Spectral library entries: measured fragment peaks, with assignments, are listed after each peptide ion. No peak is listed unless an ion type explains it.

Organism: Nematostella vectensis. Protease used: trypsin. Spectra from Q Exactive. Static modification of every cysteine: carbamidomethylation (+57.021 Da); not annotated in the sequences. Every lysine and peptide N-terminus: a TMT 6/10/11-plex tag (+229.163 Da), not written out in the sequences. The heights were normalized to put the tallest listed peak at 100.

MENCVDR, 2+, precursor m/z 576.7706
112.0868 10 imm(R-NH3)
133.0425 10 imm(C(cam))
158.0918 13 y1-NH3
175.1183 100 y1
230.1693 43 tag ion
273.1180 11 y2-NH3
333.2141 7 a1
361.2090 13 b1
462.2560 5 a2
490.2513 13 b2
568.2549 7 precursor-NH3²⁺
604.2941 19 b3
646.2576 4 y5-NH3
663.2856 11 y5
736.3288 12 a4
764.3235 25 b4
792.3250 9 y6
863.3914 6 b5
978.4217 26 b6
Probability correct: 99%

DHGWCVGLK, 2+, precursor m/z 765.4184
110.0711 23 imm(H)
195.0869 9 int. HG
230.1693 100 tag ion
345.1957 79 b1
376.2742 54 y1
454.2594 21 a2
482.2545 35 b2
489.3581 15 y2
539.2751 34 b3
546.3792 60 y3
645.4467 26 y4
697.3586 20 a4
725.3534 21 b4
805.4769 35 y5
857.3901 10 a5
885.3839 24 b5
956.4584 13 a6
984.4528 16 b6
991.5557 20 y6
1041.4714 17 b7
1048.5768 47 y7
1126.5637 10 a8
1154.5560 15 b8
1185.6357 50 y8
Probability correct: 99%

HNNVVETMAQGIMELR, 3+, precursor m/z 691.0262
101.0709 4 imm(Q)
102.0546 3 imm(E)
104.0527 10 imm(M)
175.1182 16 y1
200.1022 3 int. AQ
205.0996 4 int. TM-CO
229.1174 4 int. VE
230.1691 4 tag ion
233.0944 4 int. TM
261.0892 4 int. ME
271.1751 4 y2-NH3
288.2017 18 y2
312.1539 4 int. VET-H2O
330.1638 3 int. VET
367.2273 8 b1
417.2437 4 y3
481.2701 13 b2
548.2837 8 y4
567.3174 20 a3
578.2855 5 b3-NH3
595.3121 100 b3
661.3663 4 y5
666.3854 41 a4
694.3803 71 b4
718.3885 20 y6
765.4540 4 a5
793.4484 22 b5
828.4355 4 y7-H2O
829.4213 5 y7-NH3
846.4461 12 y7
917.4827 19 y8
922.4910 18 b6
1005.5274 20 b7-H2O
1023.5380 8 b7
1048.5232 6 y9
1149.5697 5 y10
1278.6128 6 y11
Probability correct: 99%

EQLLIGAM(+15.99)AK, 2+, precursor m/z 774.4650
230.1693 100 tag ion
331.2164 14 a1
359.2115 28 b1
376.2742 39 y1
447.3112 17 y2
487.2695 32 b2
530.3481 14 y3-CH4SO
572.3582 12 a3
600.3531 35 b3
658.4059 35 y5-CH4SO
713.4365 43 b4
722.4046 8 y5
742.4636 21 precursor-CH4SO²⁺
771.4893 20 y6-CH4SO
798.5239 7 a5
826.5206 20 b5
883.5410 7 b6
954.5778 6 b7
Probability correct: 99%

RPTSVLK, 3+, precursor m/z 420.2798
230.1693 60 tag ion
376.2743 90 y1
386.2697 24 b1
437.2840 28 y6²⁺
489.3580 100 y2
556.3751 7 a3
567.3431 16 b3-NH3
588.4257 17 y3
643.4064 25 a4
654.3743 37 b4-NH3
671.4003 17 b4
675.4591 11 y4
742.4750 34 a5
753.4423 14 b5-NH3
770.4696 19 b5
855.5592 16 a6
873.5559 9 y6
883.5532 18 b6
Probability correct: 99%